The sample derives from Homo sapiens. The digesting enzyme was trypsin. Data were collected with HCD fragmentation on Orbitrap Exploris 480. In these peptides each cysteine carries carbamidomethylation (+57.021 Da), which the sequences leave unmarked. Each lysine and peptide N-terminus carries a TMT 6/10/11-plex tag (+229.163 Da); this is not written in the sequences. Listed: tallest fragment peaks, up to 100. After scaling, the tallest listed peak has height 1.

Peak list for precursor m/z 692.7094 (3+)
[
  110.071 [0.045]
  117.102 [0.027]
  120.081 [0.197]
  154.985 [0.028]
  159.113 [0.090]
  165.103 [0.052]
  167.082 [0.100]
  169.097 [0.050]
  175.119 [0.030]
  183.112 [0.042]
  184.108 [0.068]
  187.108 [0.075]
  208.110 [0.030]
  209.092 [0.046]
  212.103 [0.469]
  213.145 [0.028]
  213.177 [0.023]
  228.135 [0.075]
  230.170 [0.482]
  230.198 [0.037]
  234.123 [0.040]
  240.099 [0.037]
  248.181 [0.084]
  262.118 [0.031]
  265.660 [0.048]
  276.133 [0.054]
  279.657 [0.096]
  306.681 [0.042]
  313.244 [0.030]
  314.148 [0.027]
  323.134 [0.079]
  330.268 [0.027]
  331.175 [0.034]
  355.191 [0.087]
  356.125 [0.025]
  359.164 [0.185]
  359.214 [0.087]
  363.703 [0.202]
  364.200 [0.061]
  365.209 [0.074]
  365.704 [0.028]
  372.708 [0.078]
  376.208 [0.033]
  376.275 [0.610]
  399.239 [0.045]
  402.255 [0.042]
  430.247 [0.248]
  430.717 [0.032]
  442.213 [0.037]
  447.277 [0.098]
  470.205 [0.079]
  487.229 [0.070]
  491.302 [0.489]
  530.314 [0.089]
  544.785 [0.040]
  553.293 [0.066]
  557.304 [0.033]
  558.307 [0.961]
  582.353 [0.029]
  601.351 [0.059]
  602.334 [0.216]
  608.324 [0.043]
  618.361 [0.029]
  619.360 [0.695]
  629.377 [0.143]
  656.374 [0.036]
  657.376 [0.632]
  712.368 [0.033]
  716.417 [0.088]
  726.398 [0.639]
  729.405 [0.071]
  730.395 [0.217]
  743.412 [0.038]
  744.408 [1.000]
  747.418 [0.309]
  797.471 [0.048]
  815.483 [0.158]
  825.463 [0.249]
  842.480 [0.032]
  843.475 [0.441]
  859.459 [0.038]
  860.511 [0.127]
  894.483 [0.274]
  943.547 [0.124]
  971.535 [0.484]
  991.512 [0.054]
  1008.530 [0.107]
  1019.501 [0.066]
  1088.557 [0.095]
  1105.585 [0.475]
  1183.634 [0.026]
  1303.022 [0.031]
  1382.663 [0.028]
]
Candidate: EAQVSVQPNFQQDK
Confidence: 99%
Chemical formula: C85[13C]8H148N22[15N]2O29
Calculated mass: 2075.1053 Da
Mass error: +0.5 ppm
Explained intensity: 80%
Bond coverage: 13 of 13
Protein match: Prostaglandin-H2 D-isomerase (PTGDS, P41222)
Location: 25-38
Precursor neutral mass: 2075.106 Da
Cleavage: one end was not made by the enzyme
Order taken from the database: none
Peaks accounted for: 376.28 [y1]; 491.30 [y2]; 619.36 [y3]; 747.42 [y4]; 894.48 [y5]; 1008.53 [y6]; 1105.59 [y7]; 553.29 [y7^2]; 859.46 [y13^2]; 359.21 [b1]; 430.25 [b2]; 558.31 [b3]; 657.38 [b4]; 744.41 [b5]; 843.48 [b6]; 971.54 [b7]; 601.35 [y3-18]; 602.33 [y3-17]; 729.41 [y4-18]; 730.40 [y4-17]; 365.21 [y4-18^2]; 991.51 [y6-17]; 1088.56 [y7-17]; 544.79 [y7-17^2]; 608.32 [y8-18^2]; 726.40 [b5-18]; 825.46 [b6-18]; 402.26 [a2]; 530.31 [a3]; 629.38 [a4]; 716.42 [a5]; 815.48 [a6]; 159.11 [internal-VS-28]; 169.10 [internal-VS-18]; 184.11 [internal-PN-28]; 187.11 [internal-VS]; 212.10 [internal-PN]; 228.14 [internal-QV]; 234.12 [internal-NF-28]; 262.12 [internal-NF]; 276.13 [internal-FQ]; 487.23 [internal-QPNF]; 120.08 [imm. F]; 230.17 [intact tag]